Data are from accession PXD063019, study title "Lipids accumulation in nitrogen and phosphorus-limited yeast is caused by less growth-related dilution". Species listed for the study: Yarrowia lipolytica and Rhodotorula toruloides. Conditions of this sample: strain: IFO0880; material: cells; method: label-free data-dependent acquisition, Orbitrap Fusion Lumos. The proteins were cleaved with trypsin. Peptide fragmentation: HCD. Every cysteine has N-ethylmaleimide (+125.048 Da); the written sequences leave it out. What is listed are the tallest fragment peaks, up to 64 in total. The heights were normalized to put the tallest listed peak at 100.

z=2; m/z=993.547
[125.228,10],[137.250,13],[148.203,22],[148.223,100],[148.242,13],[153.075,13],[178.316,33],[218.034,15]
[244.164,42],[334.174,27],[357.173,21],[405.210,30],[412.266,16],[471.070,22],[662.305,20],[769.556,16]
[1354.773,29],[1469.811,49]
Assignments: y_2 = 244.16; b_3 = 334.17; b_4 = 405.21
Proposed sequence: GYIALDGTSLTLTHLSVPK (confidence 60%) or something else (confidence 40%)
Observed mass: 1985.079 Da